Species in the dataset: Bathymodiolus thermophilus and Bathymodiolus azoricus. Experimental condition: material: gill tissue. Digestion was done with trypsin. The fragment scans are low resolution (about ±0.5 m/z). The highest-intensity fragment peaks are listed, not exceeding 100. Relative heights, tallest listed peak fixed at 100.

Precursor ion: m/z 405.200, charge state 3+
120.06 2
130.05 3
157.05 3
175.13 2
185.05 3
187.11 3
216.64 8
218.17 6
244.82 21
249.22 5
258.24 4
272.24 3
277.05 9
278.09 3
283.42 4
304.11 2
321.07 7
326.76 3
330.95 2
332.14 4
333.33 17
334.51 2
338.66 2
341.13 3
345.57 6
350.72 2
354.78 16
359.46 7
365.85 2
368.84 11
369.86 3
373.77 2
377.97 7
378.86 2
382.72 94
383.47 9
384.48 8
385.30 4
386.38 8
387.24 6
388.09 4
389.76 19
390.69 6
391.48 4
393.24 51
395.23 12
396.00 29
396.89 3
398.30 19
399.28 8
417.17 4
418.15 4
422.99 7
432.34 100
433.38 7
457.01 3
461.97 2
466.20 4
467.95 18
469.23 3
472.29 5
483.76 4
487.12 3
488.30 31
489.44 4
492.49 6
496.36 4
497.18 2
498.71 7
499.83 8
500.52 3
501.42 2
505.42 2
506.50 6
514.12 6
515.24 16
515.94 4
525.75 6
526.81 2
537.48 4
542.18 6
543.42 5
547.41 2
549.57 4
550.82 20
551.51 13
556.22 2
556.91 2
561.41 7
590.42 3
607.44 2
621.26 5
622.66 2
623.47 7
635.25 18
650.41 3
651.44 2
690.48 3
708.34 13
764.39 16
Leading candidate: EGYRFEVDAK
Posterior probability: 99%
Mods: none | Intensity explained: 36% | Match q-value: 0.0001 | Precursor neutral mass: 1212.578 Da
Ion assignments: imm(F) 120.06, b2 187.11, y2 218.17, y3 333.33, y6^2+ 354.78, b6-H2O^2+ 382.72, y4 432.34, y4 isotope 433.38, b4-H2O 488.30, b4-H2O isotope 489.44, y5 561.41, y6 708.34, b6-H2O 764.39